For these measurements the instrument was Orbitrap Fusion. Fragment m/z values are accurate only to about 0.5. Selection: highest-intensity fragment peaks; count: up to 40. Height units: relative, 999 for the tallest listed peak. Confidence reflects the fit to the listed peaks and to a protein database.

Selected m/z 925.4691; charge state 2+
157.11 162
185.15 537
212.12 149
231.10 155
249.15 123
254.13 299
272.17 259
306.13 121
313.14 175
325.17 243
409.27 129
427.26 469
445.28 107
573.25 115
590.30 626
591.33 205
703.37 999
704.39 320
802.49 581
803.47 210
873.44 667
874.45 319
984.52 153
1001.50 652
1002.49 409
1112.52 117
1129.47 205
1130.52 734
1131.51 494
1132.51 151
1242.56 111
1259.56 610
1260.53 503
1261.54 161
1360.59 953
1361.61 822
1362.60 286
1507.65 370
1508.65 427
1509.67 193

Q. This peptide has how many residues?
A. 16 residues in total.

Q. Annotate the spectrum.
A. 157.11 a2, 185.15 y1 or b2, 254.13 b3-H2O, 272.17 b3, 313.14 y2, 325.17 b4-H2O, 409.27 y3-H2O, 427.26 y3, 573.25 b6-H2O or y4-NH3, 590.30 y4, 591.33 b6, 703.37 y5, 704.39 y5 M+1, 802.49 y6, 803.47 y6 M+1, 873.44 y7, 874.45 y7 M+1, 984.52 y8-NH3, 1001.50 y8, 1002.49 y8 M+1, 1112.52 y9-H2O, 1129.47 b11-H2O, 1130.52 y9, 1131.51 y9 M+1, 1242.56 y10-NH3 or b12-H2O, 1259.56 y10, 1260.53 y10 M+1, 1360.59 y11, 1361.61 y11 M+1, 1507.65 y12, 1508.65 y12 M+1

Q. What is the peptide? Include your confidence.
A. LASAFTEEQAVLYNQR[Label:13C(6)15N(4)]
Est. probability: 99%

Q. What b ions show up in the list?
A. b3 and b6.

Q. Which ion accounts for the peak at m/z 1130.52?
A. m/z 1130.52 is due to y9, that is, the last 9 residues (EQAVLYNQR), charge 1+.